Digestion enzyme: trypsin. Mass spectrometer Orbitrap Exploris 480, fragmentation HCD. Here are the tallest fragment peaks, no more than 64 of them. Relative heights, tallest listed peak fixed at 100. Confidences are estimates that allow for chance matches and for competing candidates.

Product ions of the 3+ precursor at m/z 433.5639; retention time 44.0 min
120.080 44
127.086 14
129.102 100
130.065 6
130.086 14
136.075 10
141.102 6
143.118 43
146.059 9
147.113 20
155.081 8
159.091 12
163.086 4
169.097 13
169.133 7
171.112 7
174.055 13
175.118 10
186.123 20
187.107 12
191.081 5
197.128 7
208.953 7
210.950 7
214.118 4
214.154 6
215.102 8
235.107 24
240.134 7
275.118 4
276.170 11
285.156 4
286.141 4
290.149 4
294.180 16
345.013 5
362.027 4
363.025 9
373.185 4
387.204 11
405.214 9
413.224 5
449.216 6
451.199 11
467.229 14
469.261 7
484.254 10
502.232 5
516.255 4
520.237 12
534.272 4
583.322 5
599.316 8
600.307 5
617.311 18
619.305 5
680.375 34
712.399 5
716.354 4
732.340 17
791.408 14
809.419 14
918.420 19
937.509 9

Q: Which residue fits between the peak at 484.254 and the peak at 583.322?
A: The gap equals 99.068 and corresponds to valine (V), which has a residue mass of 99.068.

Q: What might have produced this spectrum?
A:
1) VDFKEPVW[Trp->Kynurenin]FK (confidence 90%)

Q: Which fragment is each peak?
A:
  120.080 Imm-F
  129.102 y1-H2O
  130.086 y1-NH3
  147.113 y1
  159.091 Imm-W
  187.107 a2
  215.102 b2
  276.170 y2-H2O
  294.180 y2
  387.204 int PVW[Trp->Kynurenin]
  405.214 y6(2+)
  467.229 y3-NH3
  469.261 y7(2+)
  484.254 y3
  520.237 int DFKE
  534.272 int PVW[Trp->Kynurenin]F
  583.322 y4
  600.307 y9(2+)
  619.305 b5
  680.375 y5
  716.354 b6
  791.408 y6-H2O
  809.419 y6
  937.509 y7

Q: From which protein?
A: Chlorophyll a-b binding protein 3, chloroplastic (LHCB3, Q9S7M0), residues 122 to 131.